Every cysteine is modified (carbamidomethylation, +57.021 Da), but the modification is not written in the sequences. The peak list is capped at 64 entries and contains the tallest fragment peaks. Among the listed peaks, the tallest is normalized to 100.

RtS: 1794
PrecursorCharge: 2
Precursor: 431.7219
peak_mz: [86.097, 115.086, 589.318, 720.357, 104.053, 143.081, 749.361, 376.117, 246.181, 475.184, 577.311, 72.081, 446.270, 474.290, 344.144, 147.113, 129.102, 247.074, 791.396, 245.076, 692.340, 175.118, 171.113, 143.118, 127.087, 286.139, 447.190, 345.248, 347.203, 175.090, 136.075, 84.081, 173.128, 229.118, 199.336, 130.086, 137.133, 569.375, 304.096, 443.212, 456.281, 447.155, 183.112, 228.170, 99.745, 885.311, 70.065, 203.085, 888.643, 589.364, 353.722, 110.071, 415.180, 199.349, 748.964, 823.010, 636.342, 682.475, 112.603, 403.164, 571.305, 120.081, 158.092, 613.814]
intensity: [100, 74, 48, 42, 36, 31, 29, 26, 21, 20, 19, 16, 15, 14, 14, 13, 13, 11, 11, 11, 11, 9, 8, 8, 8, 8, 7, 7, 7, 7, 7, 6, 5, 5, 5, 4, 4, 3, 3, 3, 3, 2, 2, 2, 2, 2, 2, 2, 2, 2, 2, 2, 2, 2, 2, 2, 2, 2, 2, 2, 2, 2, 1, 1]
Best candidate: AAMDEVVK
Confidence in the match: 99%
Modifications: none
Molecular formula: C36H63N9O13S
Calculated monoisotopic mass: 861.4266 Da
Precursor mass error: +3.1 ppm
Explained intensity: 60%
Order not fixed by the main ion series: none
What each peak is:
147.113,y1
246.181,y2
345.248,y3
474.290,y4
589.318,y5
720.357,y6
791.396,y7
143.081,b2
129.102,y1-H2O
130.086,y1-NH3
228.170,y2-H2O
456.281,y4-H2O
571.305,y5-H2O
115.086,a2
175.090,int AM-CO
203.085,int AM
229.118,int EV
245.076,int DE
247.074,int MD
344.144,int DEV
376.117,int MDE
443.212,int DEVV
447.155,int AMDE
475.184,int MDEV
72.081,imm(V)
84.081,imm(K-NH3)
104.053,imm(M)

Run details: The sample derives from Schistosoma mansoni. The proteins were cleaved with trypsin. For these measurements the instrument was Q Exactive HF.